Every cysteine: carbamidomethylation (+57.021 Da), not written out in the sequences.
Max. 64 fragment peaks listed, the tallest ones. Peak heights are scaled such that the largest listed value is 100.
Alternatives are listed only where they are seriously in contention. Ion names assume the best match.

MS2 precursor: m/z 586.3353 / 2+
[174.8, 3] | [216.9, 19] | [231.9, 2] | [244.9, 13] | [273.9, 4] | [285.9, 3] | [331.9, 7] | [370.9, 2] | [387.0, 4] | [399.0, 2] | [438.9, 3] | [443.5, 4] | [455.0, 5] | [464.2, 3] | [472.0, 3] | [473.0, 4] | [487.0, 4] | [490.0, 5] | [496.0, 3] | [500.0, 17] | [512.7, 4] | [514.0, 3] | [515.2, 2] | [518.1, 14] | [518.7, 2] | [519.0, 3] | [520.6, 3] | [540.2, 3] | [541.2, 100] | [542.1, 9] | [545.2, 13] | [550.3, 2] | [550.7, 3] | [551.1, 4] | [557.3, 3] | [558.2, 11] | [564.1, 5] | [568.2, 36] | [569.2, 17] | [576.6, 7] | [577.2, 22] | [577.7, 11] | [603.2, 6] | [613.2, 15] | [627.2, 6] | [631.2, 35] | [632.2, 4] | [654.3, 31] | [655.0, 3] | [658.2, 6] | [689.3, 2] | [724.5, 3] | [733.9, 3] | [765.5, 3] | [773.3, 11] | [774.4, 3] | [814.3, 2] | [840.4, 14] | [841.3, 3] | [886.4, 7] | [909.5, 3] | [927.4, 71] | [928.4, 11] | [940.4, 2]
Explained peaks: 231.9 = y2 +GR; 541.2 = y5 +PVL; 654.3 = y6 +I; 840.4 = y7 +W; 927.4 = y8 +S; 244.9 = b2 +MI; 331.9 = b3 +S; 518.1 = b4 +W; 631.2 = b5 +I; 940.4 = b8 +PVL; 909.5 = y8-H2O; 500.0 = b4-H2O; 613.2 = b5-H2O; 216.9 = a2; 490.0 = a4; 603.2 = a5; 577.2 = prec-H2O++; 542.1 = y5 isotope; 632.2 = b5 isotope; 841.3 = y7 isotope; 928.4 = y8 isotope
Proposed sequence: MISWIPVLGR - 99%
Theoretical neutral mass: 1170.6583 Da
Error: -2.0 ppm
Matched intensity: 64%
Precursor neutral mass: 1170.656 Da
Stretches of unproven order: M1-I2, P6-L8, G9-R10

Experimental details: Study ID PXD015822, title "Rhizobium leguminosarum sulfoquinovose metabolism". This one is from Rhizobium cf. leguminosarum. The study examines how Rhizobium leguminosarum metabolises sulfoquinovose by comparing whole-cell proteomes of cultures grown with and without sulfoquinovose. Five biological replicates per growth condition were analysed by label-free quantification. Sample details: material: whole cell lysate; treatment: sulfoquinovose. The sample was digested using trypsin. Fragmentation was carried out by CID, with LTQ Orbitrap Elite as the instrument. Fragment tolerance: 0.5 m/z.